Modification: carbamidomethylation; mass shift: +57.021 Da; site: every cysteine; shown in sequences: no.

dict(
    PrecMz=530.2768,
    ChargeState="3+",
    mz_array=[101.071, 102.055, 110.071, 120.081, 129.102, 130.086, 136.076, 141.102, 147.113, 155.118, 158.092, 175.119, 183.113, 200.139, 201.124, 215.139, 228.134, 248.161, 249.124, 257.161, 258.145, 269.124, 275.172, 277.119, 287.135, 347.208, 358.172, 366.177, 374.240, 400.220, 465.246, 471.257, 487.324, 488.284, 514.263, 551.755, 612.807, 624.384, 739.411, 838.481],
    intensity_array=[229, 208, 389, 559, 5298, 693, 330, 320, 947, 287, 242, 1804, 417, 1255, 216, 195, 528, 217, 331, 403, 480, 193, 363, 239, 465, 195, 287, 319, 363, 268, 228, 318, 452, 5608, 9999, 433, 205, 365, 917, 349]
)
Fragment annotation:
101.07 immonium Q
102.06 immonium E
110.07 immonium H
120.08 immonium F
129.10 y1-H2O
130.09 y1-NH3
147.11 y1
183.11 b2-NH3
200.14 b2
257.16 y2-H2O
258.15 y2-NH3
275.17 y2
347.21 b3
366.18 internal DHL
374.24 y3
465.25 internal VDHL
487.32 y4
551.76 b9(2+)
612.81 y10-H2O(2+)
624.38 y5
739.41 y6
838.48 y7
Likeliest peptide: AKFEQM(ox)VDHLVQK
Reliability: 99%
Other possibilities: -
Modified residues: oxidation on M6; Bonds covered: 9 of 12; Stretches of unproven order: A1-K2, E4-M6

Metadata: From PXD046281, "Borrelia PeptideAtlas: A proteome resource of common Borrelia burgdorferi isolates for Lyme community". Sampled organism(s): Borreliella burgdorferi. Sample conditions: run type: fraction series; strain: B31-5A4; extract: total proteome, high pH reversed-phase fractionation; fraction: fraction 1.